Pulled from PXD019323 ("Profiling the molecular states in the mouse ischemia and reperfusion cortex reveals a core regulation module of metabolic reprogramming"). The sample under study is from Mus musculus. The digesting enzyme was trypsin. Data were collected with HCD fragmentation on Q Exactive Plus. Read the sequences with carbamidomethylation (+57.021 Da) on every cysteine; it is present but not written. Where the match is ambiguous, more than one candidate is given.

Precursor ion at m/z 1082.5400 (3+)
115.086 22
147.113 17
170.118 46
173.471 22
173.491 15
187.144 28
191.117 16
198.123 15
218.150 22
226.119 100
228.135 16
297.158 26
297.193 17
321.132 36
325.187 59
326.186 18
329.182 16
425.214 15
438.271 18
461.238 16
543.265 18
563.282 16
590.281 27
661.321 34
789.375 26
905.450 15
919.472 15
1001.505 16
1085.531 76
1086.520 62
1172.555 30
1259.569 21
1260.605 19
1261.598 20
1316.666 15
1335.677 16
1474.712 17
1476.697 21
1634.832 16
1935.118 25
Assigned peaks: 147.113 y1 | 218.150 y2 | 461.238 y4 | 590.281 y5 | 661.321 y6 | 789.375 y7 | 1085.531 y10 | 543.265 y10++ | 1172.555 y11 | 1259.569 y12 | 905.450 b8 | 329.182 y3-H2O | 1001.505 b9-NH3 | 1316.666 b13-H2O | 191.117 a2 | 297.158 int. APQ | 325.187 int. PQV | 425.214 int. PAQQ | 438.271 int. PQVL
Candidate peptides:
#1 AFTGEGQK[hydroxyisobutyryl]LGSTAPQVLNTSSPAQQAENEAK [0.40]
Measured neutral mass: 3244.598 Da